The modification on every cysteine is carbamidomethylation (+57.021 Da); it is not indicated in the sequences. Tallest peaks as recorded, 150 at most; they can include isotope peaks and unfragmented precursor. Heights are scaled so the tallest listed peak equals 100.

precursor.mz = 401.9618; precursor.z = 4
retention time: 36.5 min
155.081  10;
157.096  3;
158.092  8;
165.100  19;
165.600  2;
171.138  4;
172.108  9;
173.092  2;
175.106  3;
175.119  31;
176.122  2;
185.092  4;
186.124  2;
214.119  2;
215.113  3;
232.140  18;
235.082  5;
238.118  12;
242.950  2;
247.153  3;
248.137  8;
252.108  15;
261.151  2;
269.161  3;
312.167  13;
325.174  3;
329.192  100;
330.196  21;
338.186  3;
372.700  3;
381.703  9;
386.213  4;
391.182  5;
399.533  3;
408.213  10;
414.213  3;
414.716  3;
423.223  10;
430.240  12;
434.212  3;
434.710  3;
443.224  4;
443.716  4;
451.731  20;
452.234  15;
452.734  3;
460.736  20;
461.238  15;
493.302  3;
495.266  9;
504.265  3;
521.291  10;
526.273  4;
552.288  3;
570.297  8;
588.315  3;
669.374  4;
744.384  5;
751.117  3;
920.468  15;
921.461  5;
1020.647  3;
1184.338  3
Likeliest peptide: NHRLPGSTGPGTTPGR
Assignment confidence: high
Modifications: none
Chemical formula: C66H109N25O22
Monoisotopic mass: 1603.8179 Da
Bonds covered: 11 of 15
Precursor neutral mass: 1603.818 Da
Residues the ladder does not order: N1-H2, P5-G6, T8-G9, G11-T12
Ion assignments:
175.119	y1
232.140	y2
329.192	y3
165.100	y3++
430.240	y4
588.315	y6
252.108	b2
408.213	b3
521.291	b4
261.151	b4++
338.186	b6++
381.703	b7++
920.468	b9
460.736	b9++
158.092	y1-NH3
215.113	y2-NH3
312.167	y3-NH3
570.297	y6-H2O
235.082	b2-NH3
391.182	b3-NH3
504.265	b4-NH3
744.384	b7-H2O
372.700	b7-H2O++
423.223	b8-H2O++
451.731	b9-H2O++
155.081	internal PG
165.600	y3++ isotope
176.122	y1 isotope
330.196	y3 isotope
452.234	b9-H2O++ isotope
452.734	b9-H2O++ 2nd isotope
461.238	b9++ isotope

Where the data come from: Hand-picked colonies rinsed in filtered seawater, collected on 0.2 µm filters and flash frozen; SDS protein extraction, tube-gel trypsin digestion; 4 h C18 nanoLC gradient on a Q Exactive HF, MS1 m/z 380-1280, data-dependent acquisition. Sample conditions: organism: Trichodesmium; material: colonies of mixed morphology; setting: open ocean surface, subtropical Atlantic; extract: SDS protein extract, tryptic digest. The digesting enzyme was trypsin. Spectrometer: Q Exactive HF.